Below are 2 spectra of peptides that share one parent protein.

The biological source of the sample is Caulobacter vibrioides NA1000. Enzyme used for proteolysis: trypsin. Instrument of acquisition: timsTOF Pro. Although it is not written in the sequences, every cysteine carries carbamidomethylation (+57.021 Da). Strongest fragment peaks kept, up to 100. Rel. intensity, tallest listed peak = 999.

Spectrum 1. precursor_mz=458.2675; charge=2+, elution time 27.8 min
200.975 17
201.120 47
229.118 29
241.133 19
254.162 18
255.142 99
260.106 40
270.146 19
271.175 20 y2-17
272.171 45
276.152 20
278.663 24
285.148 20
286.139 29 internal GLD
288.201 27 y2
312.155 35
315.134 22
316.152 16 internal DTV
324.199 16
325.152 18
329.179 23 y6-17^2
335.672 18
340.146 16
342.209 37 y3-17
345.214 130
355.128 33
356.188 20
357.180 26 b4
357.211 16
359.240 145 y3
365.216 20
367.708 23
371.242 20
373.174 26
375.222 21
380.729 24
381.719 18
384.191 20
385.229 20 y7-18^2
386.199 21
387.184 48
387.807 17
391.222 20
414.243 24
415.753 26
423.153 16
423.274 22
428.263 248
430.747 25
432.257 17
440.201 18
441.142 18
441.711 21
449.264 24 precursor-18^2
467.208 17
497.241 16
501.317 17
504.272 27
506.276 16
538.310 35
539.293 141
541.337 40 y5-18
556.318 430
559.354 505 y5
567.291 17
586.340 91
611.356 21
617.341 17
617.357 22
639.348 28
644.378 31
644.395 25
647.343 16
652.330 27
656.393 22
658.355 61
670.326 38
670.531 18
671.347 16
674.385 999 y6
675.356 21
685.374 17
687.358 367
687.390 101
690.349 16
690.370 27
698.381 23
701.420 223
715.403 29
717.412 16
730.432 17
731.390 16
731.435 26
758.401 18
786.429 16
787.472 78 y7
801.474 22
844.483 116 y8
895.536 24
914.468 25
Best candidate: AGLDTVAIR (0.99)
Another precursor seems to contribute: DLMQGVPR (2+), giving 229.12 b2, 272.17 y2, 371.24 y3, 428.26 y4, 556.32 y5, 687.36 y6

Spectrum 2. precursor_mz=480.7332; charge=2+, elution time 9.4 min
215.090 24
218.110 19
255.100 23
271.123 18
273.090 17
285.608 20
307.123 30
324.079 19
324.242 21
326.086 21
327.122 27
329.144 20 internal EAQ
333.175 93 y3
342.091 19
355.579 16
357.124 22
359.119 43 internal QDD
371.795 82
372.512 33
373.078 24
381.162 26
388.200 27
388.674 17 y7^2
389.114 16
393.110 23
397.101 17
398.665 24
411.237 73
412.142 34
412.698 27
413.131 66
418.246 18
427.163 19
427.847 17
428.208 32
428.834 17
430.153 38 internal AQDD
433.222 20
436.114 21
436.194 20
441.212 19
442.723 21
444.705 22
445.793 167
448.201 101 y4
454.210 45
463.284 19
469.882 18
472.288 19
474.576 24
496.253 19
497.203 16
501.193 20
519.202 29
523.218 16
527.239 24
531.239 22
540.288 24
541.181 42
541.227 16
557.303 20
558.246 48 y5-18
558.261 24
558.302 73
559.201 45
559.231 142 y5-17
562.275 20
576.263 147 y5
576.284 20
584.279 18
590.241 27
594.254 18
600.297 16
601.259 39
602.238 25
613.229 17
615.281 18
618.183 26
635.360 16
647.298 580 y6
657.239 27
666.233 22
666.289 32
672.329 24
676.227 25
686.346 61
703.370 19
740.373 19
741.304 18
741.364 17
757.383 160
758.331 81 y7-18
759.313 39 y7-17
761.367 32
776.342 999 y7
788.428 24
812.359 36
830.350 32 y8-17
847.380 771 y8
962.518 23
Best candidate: LAEAQDDAK (0.99)

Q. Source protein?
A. Threonylcarbamoyl-AMP synthase (CCNA_03501, A0A0H3CDG1).

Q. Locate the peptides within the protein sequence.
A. AGLDTVAIR (121-129), LAEAQDDAK (219-227).

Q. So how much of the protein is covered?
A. 18 of the 325 residues, or 6%.